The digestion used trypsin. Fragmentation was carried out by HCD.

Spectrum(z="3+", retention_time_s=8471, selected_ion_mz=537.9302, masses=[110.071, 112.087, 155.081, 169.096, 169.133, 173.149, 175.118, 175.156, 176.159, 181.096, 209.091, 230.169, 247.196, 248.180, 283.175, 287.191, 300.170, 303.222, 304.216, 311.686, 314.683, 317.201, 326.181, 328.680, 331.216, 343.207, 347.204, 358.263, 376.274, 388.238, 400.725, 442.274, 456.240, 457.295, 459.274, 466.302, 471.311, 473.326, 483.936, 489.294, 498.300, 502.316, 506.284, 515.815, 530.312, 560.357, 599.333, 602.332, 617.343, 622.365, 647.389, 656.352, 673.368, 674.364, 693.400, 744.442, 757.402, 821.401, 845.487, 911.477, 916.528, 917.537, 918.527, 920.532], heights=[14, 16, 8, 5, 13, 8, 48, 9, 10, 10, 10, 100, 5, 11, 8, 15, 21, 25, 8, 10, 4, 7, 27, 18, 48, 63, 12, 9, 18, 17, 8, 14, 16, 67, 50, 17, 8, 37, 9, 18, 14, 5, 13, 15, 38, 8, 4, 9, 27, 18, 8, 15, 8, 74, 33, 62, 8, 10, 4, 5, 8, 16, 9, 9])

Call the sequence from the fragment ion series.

The precursor, m/z 537.9302 with charge state 3+, has neutral mass 1610.769 Da.

y ladder, starting at 19.018 for water plus a proton, read from the C-terminus:
y1 175.118: +156.100 = R
y3 343.207: +168.089 = a gap consistent with A + P
y4 442.274: +99.067 = V
Last y ion to whole peptide (MH+): 1169.50 = residues left unassigned

In the b series, reading runs from the N-terminus and begins at a proton (1.007):
b1 317.201: +316.194 = S with the terminal +229.16
b2 388.238: +71.037 = A
b3 459.274: +71.036 = A
b4 530.312: +71.038 = A
b5 617.343: +87.031 = S
b6 674.364: +57.021 = G
b7 821.401: +147.037 = M(+15.99)

Across the two ladders, b 821.401 to the complement of y 442.274: 349.11 = residues left unassigned

These singly charged ions give only part of the sequence: [+229.1629]-SAAASGM[+15.9949][349.11]V[168.089]R.

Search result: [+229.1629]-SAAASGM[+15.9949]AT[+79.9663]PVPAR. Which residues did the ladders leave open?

349.11 Da is AT[+79.9663]P, whose residues add up to 349.104.
168.089 Da is PA, whose residues add up to 168.090.
Calculated mass 1610.769 Da; observed 1610.769 Da.

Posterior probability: 0.99
Ions assigned: 112.087: R-NH3 immonium | 175.118: y1 | 230.169: tag ion | 311.686: y6-H3PO4²⁺ | 317.201: b1 | 326.181: y3-NH3 | 343.207: y3 | 347.204: y7-H3PO4²⁺ | 388.238: b2 | 442.274: y4 | 459.274: b3 | 502.316: a4 | 530.312: b4 | 599.333: b5-H2O | 617.343: b5 | 622.365: y6-H3PO4 | 656.352: b6-H2O | 674.364: b6 | 693.400: y7-H3PO4 | 757.402: b7-CH4SO | 821.401: b7